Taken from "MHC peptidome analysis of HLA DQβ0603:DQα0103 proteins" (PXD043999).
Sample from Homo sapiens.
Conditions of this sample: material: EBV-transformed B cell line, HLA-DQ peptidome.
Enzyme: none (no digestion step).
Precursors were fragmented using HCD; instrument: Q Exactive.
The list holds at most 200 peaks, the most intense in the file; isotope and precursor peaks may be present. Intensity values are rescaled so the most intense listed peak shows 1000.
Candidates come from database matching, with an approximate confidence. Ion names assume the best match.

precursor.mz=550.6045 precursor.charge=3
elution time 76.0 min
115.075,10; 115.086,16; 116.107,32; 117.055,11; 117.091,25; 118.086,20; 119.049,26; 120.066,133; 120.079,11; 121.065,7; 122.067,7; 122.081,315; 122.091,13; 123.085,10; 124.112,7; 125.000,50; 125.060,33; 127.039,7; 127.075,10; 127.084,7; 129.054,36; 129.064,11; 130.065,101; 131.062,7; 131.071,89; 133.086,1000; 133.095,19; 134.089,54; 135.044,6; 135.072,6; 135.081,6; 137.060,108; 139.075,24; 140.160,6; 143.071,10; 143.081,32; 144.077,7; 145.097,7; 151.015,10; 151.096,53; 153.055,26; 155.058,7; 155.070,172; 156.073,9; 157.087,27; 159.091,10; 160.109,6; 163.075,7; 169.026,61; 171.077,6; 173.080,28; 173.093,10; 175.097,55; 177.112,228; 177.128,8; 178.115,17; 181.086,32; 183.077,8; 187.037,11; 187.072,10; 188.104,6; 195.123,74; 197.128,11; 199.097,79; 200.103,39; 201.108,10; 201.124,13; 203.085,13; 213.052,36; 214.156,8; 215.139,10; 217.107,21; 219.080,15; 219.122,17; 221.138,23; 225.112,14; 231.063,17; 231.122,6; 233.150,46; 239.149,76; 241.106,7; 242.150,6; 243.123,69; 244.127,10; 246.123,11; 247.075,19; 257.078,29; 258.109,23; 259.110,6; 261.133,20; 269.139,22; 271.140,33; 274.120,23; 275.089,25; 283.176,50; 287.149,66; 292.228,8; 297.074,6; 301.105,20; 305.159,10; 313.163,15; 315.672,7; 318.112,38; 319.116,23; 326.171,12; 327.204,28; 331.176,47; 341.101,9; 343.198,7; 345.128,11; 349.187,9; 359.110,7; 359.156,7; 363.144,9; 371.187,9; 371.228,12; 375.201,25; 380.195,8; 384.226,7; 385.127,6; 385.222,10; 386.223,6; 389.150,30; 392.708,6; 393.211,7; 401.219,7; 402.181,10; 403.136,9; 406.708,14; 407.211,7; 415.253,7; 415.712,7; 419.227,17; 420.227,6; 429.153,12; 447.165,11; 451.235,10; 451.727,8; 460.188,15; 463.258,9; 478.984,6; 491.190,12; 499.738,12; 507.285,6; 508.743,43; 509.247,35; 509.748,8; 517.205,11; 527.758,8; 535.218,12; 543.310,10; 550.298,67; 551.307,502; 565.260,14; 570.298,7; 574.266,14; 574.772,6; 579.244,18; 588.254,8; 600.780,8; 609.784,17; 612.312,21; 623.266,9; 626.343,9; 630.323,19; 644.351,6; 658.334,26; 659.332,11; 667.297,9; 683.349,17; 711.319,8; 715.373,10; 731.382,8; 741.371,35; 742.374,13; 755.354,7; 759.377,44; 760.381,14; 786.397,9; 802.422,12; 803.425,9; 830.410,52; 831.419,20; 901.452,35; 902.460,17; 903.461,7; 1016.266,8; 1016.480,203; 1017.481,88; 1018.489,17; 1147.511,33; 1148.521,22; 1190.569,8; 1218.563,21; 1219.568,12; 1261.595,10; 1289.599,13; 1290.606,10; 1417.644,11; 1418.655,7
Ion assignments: 120.07: y1, 159.09: immonium W, 201.12: a2, 215.14: y2-H2O, 233.15: y2, 343.20: y3-H2O, 371.19: b6-H2O(2+), 380.20: b6(2+), 385.22: b3, 406.71: b7-H2O(2+), 407.21: b7-H2O(2+)+i, 415.71: b7(2+), 451.24: b8(2+), 499.74: b9-H2O(2+), 508.74: b9(2+), 509.25: b9(2+)+i, 509.75: b9(2+)+2i, 565.26: b10-H2O(2+), 574.27: b10(2+), 574.77: b10(2+)+i, 600.78: b11-H2O(2+), 609.78: b11(2+), 658.33: b5, 659.33: b5+i, 731.38: a6, 741.37: b6-H2O, 742.37: b6-H2O+i, 759.38: b6, 760.38: b6+i, 802.42: a7, 803.43: a7+i, 830.41: b7, 831.42: b7+i, 901.45: b8, 902.46: b8+i, 903.46: b8+2i, 1016.48: b9, 1017.48: b9+i, 1018.49: b9+2i, 1147.51: b10, 1148.52: b10+i, 1190.57: a11, 1218.56: b11, 1219.57: b11+i, 1261.60: a12, 1289.60: b12, 1290.61: b12+i, 1417.64: b13, 1418.66: b13+i
Potential peptides: {"DLRSWTAADMAAQIT": "99%"}
Elemental formula: C70H112N20O24S; Calculated monoisotopic mass: 1648.7879 Da; Mass error: +2.3 ppm; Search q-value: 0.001; Order taken from the database: D1-R3, S4-W5